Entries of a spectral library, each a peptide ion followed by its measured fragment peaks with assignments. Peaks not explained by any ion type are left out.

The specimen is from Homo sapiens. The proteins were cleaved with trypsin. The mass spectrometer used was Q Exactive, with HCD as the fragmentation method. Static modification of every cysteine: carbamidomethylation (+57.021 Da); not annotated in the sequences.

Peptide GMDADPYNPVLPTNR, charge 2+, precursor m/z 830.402
```text
(159.08 158) = internal DA-CO,
(161.07 179) = a2,
(187.07 148) = internal DA,
(189.07 167) = b2,
(304.09 141) = b3,
(487.26 726) = y4,
(600.35 303) = y5,
(796.47 1000) = y7,
(910.51 337) = y8,
(1170.63 427) = y10,
(1171.63 462) = y10 iso1
```
ID confidence: 0.99

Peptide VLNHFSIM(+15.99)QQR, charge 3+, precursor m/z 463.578
```text
(101.07 111) = immonium Q,
(110.07 1000) = immonium H,
(112.09 104) = immonium R-NH3,
(120.08 595) = immonium F,
(158.09 96) = y1-NH3,
(175.12 433) = y1,
(185.17 266) = a2,
(213.16 72) = b2,
(286.15 72) = y2-NH3,
(303.18 67) = y2,
(414.21 138) = y3-NH3,
(431.23 159) = y3,
(514.28 261) = y4-CH4SO,
(578.27 99) = y4,
(627.36 96) = y5-CH4SO,
(714.39 310) = y6-CH4SO,
(778.39 92) = y6,
(861.45 327) = y7-CH4SO
```
ID confidence: 0.99

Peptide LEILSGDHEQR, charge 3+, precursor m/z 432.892
```text
(101.07 89) = immonium Q,
(102.06 204) = immonium E,
(110.07 396) = immonium H,
(112.09 63) = immonium R-NH3,
(145.06 35) = internal SG,
(158.09 36) = y1-NH3,
(173.13 204) = internal LS-CO,
(175.12 307) = y1,
(183.11 45) = internal LS-H2O,
(199.18 250) = internal IL-CO,
(201.12 142) = internal LS,
(215.14 1000) = a2,
(227.18 61) = internal IL,
(243.13 367) = b2,
(253.09 51) = internal DH,
(267.11 44) = internal HE,
(285.14 149) = y4++,
(286.15 46) = y2-NH3,
(303.18 340) = y2,
(310.12 40) = internal GDH,
(342.66 32) = y5++,
(371.17 84) = y6++,
(397.15 42) = internal SGDH,
(405.68 34) = y7-H2O++,
(414.68 211) = y7++,
(569.28 521) = y4,
(684.31 50) = y5,
(741.33 128) = y6,
(810.35 38) = y7-H2O,
(811.34 51) = y7-NH3,
(828.36 429) = y7,
(941.45 129) = y8
```
ID confidence: 0.99

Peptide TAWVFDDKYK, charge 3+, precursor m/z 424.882
```text
(120.08 767) = immonium F,
(129.10 1000) = y1-H2O,
(130.09 278) = y1-NH3,
(136.08 154) = immonium Y,
(145.10 916) = a2,
(147.11 498) = y1,
(159.09 784) = immonium W,
(173.09 183) = b2,
(277.15 56) = y4++,
(292.17 66) = y2-H2O,
(310.18 143) = y2,
(359.17 58) = b3,
(378.13 58) = internal FDD,
(438.27 97) = y3,
(522.22 63) = internal DDKY,
(553.30 90) = y4,
(668.32 83) = y5,
(815.39 170) = y6
```
ID confidence: 0.99